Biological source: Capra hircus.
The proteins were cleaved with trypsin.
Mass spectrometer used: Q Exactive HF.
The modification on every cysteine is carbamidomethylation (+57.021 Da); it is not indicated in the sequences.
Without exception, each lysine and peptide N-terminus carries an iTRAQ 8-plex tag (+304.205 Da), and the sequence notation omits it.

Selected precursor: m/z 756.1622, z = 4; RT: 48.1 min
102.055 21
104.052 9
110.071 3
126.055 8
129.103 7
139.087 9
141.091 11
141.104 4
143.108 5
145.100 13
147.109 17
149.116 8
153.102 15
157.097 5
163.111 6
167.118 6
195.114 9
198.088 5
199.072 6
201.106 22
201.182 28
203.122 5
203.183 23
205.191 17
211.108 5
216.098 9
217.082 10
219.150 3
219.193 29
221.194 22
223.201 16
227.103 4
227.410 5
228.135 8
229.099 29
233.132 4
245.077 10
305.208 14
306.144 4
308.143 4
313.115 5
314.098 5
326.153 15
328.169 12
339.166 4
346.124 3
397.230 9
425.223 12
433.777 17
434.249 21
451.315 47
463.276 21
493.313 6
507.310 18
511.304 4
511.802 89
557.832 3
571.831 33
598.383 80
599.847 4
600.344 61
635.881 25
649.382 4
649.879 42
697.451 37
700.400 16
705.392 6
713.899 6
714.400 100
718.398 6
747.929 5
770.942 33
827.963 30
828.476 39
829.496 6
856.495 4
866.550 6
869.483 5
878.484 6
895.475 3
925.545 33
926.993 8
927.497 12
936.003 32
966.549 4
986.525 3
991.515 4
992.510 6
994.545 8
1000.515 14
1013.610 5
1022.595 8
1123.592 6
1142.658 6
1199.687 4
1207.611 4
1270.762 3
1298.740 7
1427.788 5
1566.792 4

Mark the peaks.
y1 +K = 451.315; y2 +F = 598.383; y3 +V = 697.451; y5 +PM = 925.545; y5++ = 463.276; y6 +P = 1022.595; y6++ = 511.802; b1 +E = 434.249; b2 +K = 866.550; b2++ = 433.777; b3 +F = 1013.610; b3++ = 507.310; b4 +E = 1142.658; b4++ = 571.831; b5 +G = 1199.687; b5++ = 600.344; b6 +V = 1298.740; b6++ = 649.879; b7 +E = 1427.788; b7++ = 714.400; b8++ +L = 770.942; b9++ +N = 827.963; b10++ +T = 878.484; b11++ +D = 936.003; b12++ +E = 1000.515; b7-H2O++ = 705.392; b10-H2O++ = 869.483; b11-H2O++ = 926.993; b11-NH3++ = 927.497; b12-H2O++ = 991.515; int GV-CO = 129.103; int GV = 157.097; int TD-H2O = 199.072; int PM-CO = 201.106; int NT = 216.098; int TD = 217.082; int EP = 227.103; int PM = 229.099; int DE = 245.077; int PPM = 326.153; int PMV = 328.169; int TDE = 346.124; immonium E = 102.055; immonium M = 104.052

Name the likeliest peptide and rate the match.
EKFEGVELNTDEPPMVFK (very strong, 99%)